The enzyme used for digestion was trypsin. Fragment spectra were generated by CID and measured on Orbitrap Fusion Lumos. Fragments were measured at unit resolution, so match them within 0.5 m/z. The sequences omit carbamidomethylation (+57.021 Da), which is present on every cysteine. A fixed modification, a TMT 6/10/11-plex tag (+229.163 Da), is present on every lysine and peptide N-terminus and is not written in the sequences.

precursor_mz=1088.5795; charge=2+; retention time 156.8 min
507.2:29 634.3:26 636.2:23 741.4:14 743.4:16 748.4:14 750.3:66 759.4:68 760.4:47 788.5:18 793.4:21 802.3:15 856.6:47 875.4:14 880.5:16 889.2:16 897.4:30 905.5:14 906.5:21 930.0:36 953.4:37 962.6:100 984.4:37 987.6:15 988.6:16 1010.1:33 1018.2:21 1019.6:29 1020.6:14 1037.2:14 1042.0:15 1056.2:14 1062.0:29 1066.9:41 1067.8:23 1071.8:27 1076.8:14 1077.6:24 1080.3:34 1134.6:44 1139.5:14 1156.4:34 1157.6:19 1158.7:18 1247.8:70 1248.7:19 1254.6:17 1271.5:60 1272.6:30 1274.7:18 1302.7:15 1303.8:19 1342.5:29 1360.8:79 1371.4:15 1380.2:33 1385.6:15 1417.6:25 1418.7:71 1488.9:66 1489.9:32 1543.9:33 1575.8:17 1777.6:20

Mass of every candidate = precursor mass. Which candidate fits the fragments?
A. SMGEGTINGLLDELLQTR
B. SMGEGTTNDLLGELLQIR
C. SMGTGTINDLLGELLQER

A, sequence SMGEGTINGLLDELLQTR. Matched b and y fragment ions: 13 for A, 3 for B and 1 for C.

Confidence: secure
Assigned peaks:
mz,ion
634.3,b(4)+
741.4,y(6)-H2O+
743.4,y(13)++
759.4,y(6)+
905.5,b(7)+
987.6,y(8)+
1019.6,b(8)+
1020.6,b(8)+ 13C
1254.6,y(11)-NH3+
1271.5,y(11)+
1272.6,y(11)+ 13C
1274.7,a(11)+
1302.7,b(11)+
1417.6,b(12)+